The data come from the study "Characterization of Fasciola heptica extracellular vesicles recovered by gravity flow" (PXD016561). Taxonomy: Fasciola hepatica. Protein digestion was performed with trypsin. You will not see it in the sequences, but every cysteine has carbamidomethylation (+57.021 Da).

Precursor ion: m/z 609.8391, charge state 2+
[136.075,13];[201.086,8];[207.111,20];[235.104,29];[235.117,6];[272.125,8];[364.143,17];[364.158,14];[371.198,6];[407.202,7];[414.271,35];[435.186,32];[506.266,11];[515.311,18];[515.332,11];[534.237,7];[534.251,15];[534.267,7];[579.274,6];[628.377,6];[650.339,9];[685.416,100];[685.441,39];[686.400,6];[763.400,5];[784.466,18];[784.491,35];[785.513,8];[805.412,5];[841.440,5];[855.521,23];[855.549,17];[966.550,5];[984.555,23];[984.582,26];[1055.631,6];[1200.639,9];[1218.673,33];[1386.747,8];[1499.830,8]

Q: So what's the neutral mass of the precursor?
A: Computed: 1217.664 Da. Method: (m/z − 1.00728) × 2.

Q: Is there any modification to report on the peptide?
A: No.

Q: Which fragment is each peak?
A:
414.271,y4
515.311,y5 +T
685.416,y7 +GL
784.491,y8 +V
855.521,y9 +A
984.582,y10 +E
235.104,b2 +YA
364.143,b3 +E
435.186,b4 +A
534.251,b5 +V
805.412,b8 +GLT
966.550,y10-H2O
207.111,a2
201.086,internal AE
136.075,Imm-Y

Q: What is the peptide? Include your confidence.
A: YAEAVGLTPGLK
Conf.: firm, 99%
Not ruled out: n/a

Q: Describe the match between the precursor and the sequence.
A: The m/z calculates to 609.8401, so the error is -1.6 ppm.

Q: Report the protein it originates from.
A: Glutamate dehydrogenase (D915_003019, A0A4E0RBR4), residues 267 to 278.

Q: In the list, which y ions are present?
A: y4, y5, y7, y8, y9 and y10.